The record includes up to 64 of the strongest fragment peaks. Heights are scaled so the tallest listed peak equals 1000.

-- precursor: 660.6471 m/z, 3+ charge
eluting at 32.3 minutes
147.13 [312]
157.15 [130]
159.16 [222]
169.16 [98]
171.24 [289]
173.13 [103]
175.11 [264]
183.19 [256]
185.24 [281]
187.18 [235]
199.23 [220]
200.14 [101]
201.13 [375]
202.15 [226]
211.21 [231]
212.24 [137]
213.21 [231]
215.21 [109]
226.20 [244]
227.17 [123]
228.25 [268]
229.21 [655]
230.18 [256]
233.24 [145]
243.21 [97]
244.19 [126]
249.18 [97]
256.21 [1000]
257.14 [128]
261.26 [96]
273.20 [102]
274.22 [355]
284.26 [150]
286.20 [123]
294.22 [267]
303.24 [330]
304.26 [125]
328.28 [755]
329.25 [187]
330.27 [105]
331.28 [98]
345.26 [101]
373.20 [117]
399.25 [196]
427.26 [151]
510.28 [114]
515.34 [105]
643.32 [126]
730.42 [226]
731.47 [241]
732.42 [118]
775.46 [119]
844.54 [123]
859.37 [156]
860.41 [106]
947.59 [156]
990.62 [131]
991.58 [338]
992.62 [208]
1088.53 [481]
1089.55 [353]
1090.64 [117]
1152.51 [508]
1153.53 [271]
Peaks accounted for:
y1+ +K	147.13
y2+ +M[Oxidation]	294.22
y4+ +TD	510.28
y9+	1152.51
b2+ +SS	175.11
b3+ +V	274.22
b4+ +V	373.20
b2-H2O+	157.15
a4+	345.26
W immonium	159.16
y9+ M+1	1153.53
Sequence: SSVVLDVKPWDDETDM[Oxidation]K (good)
Modified residues: oxidation on M16
Monoisotopic mass: 1978.9194 Da
Error: +0.0 ppm
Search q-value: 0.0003
Source protein: Elongation factor 1-beta' (552649, A0A7M7R9H2)
Measured neutral mass: 1978.919 Da
Order taken from the database: L5-K8, P9-E13, T14-D15

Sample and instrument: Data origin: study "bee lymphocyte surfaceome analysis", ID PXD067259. organism=Apis mellifera. Recorded for this sample: material: hemocytes; extract: cell-surface tryptic shaving peptides. Digest: trypsin. Instrument: Orbitrap Exploris 240 (fragmentation by HCD). MS2 resolution: low (0.5 m/z tolerance).